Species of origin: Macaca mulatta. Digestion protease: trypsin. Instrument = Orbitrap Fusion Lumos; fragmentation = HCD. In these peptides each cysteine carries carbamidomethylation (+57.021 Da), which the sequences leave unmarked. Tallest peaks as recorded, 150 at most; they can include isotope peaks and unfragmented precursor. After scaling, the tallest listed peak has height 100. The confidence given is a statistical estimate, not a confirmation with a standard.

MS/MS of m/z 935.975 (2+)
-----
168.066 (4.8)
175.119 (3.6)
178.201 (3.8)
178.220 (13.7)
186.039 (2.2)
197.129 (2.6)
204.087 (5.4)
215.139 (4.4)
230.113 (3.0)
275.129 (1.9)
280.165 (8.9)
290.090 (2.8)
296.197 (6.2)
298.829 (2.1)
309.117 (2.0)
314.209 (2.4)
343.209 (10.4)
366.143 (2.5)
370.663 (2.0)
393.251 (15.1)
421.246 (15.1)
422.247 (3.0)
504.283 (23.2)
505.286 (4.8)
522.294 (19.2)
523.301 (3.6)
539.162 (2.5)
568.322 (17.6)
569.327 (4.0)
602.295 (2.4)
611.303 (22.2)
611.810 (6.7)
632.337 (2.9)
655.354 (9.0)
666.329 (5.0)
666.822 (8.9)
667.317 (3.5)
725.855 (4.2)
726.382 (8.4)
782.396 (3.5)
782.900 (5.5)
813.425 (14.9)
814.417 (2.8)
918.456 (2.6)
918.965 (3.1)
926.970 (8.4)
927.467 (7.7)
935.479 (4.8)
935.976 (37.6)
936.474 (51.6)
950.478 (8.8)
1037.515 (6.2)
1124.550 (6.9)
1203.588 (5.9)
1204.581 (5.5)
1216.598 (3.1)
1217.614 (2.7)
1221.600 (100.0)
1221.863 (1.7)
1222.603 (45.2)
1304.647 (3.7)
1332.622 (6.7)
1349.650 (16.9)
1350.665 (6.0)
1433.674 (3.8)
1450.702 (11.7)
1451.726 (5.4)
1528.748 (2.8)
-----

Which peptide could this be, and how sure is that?
#1 [Gln->pyro-Glu]-QPVLTQPSSHSASPGAPAR (99%)

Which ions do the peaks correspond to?
y13 at 1221.60, precursor(2+) 13C at 936.47, y13 13C at 1222.60, precursor(2+) at 935.98, b5-H2O at 504.28, y13(2+) at 611.30, b5 at 522.29, y6 at 568.32, y14 at 1349.65, a4 at 393.25, b4 at 421.25, y9 at 813.43, y15 at 1450.70, y3 at 343.21, y7 at 655.35, y14-NH3(2+) at 666.82, a3 at 280.17, y10 at 950.48, precursor-H2O(2+) at 926.97, y8 at 726.38, precursor-H2O(2+) 13C at 927.47, y12 at 1124.55, y13(2+) 13C at 611.81, y14-NH3 at 1332.62, y11 at 1037.52, internal-VLT-H2O at 296.20, y14 13C at 1350.67, y13-H2O at 1203.59, y16(2+) 13C at 782.90, y14-H2O(2+) at 666.33, b5-H2O 13C at 505.29, internal-LT at 215.14, y15(2+) at 725.86, y6 13C at 569.33, y15-NH3 at 1433.67, b5 13C at 523.30, y1 at 175.12, y14-NH3(2+) 13C at 667.32, y16(2+) at 782.40, b12 at 1216.60, internal-TQ at 230.11, b4 13C at 422.25, b6-H2O at 632.34, b16 at 1528.75, internal-PV at 197.13, internal-VLT at 314.21, y13-H2O(2+) at 602.30

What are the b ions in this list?
b4, b5, b12 and b16.

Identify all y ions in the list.
y1, y3, y6, y7, y8, y9, y10, y11, y12, y13, y14, y15 and y16.

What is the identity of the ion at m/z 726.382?
The peak at m/z 726.382 comes from y8, that is, the last 8 residues (ASPGAPAR), charge 1+.

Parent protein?
IGLV5-95*01 (IGLV5-95, A0AA48PAD2), residues 20 to 38; it is shared, with other genes numbering 1.